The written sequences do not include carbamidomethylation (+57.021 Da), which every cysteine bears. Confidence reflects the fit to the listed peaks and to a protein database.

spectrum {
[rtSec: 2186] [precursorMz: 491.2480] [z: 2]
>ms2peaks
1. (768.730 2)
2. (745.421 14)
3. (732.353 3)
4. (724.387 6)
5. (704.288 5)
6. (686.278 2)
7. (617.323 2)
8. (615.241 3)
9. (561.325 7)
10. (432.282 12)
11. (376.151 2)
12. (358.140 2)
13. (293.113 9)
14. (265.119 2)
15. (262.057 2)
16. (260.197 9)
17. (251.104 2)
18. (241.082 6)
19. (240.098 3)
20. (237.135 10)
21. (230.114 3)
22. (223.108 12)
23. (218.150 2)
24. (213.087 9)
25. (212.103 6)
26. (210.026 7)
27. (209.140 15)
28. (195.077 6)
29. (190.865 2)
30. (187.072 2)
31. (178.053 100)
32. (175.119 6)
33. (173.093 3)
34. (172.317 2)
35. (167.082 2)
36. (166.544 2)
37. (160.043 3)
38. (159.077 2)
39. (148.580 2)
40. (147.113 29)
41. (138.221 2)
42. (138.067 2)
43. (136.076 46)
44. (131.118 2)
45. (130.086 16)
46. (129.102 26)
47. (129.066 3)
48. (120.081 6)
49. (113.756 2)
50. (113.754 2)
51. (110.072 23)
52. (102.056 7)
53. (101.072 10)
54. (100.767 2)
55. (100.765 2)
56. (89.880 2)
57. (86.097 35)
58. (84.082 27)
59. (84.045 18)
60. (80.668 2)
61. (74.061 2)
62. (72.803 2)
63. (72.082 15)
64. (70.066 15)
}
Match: QEYETALK (prob. 99%)
PTMs: none; Chemical formula: C43H68N10O16; Theoretical neutral mass: 980.4815 Da; Mass error: -0.0 ppm; Backbone bonds with an ion: 5 of 7; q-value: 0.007; Neutral mass: 980.481 Da
Peaks accounted for:
| m/z | ion |
|---|---|
| 136.08 | Imm-Y |
| 86.10 | Imm-L/I |
| 147.11 | y1 |
| 84.08 | Imm-K-NH3 |
| 129.10 | y1-H2O |
| 84.05 | Imm-E-H2O |
| 130.09 | y1-NH3 |
| 432.28 | y4 |
| 101.07 | a1 |
| 260.20 | y2 |
| 561.33 | y5 |
| 102.06 | Imm-E |
| 724.39 | y6 |
| 241.08 | b2-NH3 |
| 704.29 | b6-H2O |
| 240.10 | b2-H2O |
| 230.11 | a2 |
| 74.06 | Imm-T |

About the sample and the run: The sample was digested using trypsin. Mass spectrometer used: Q Exactive.